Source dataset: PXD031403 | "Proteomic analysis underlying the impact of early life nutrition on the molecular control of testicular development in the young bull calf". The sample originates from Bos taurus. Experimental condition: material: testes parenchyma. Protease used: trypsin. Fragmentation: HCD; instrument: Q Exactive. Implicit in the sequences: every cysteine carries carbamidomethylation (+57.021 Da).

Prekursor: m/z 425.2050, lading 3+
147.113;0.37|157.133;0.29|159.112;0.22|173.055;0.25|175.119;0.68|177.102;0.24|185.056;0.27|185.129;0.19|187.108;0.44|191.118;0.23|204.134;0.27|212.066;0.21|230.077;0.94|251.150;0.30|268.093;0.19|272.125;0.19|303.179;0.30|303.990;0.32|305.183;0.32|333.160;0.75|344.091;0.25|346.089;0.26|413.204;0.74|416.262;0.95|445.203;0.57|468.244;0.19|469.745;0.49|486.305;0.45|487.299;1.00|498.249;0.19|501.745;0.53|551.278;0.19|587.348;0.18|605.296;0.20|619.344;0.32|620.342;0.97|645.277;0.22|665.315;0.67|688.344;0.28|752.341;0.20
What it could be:
1. GDVLHM(+15.99)HYTGK, confident, 99%
PTMs: oxidation on M6
Chemical formula: C55H84N16O17S
Theoretical neutral mass: 1272.5921 Da
Precursor mass error: +0.8 ppm
Matched intensity: 33%
Backbone bonds with an ion: 9 of 10
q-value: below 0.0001
Protein's organism: Bos taurus
Fragment annotation:
147.113;0.37 = y1|157.133;0.29 = ?|159.112;0.22 = ?|173.055;0.25 = b2|175.119;0.68 = ?|177.102;0.24 = ?|185.056;0.27 = ?|185.129;0.19 = ?|187.108;0.44 = y2-NH3|191.118;0.23 = ?|204.134;0.27 = y2|212.066;0.21 = ?|230.077;0.94 = ?|251.150;0.30 = ?|268.093;0.19 = ?|272.125;0.19 = b3|303.179;0.30 = ?|303.990;0.32 = ?|305.183;0.32 = y3|333.160;0.75 = ?|344.091;0.25 = ?|346.089;0.26 = ?|413.204;0.74 = y7-CH4SO++|416.262;0.95 = ?|445.203;0.57 = y7++|468.244;0.19 = y4|469.745;0.49 = y8-CH4SO++|486.305;0.45 = ?|487.299;1.00 = ?|498.249;0.19 = ?|501.745;0.53 = y8++|551.278;0.19 = y9++|587.348;0.18 = ?|605.296;0.20 = y5|619.344;0.32 = ?|620.342;0.97 = ?|645.277;0.22 = ?|665.315;0.67 = ?|688.344;0.28 = y6-CH4SO|752.341;0.20 = y6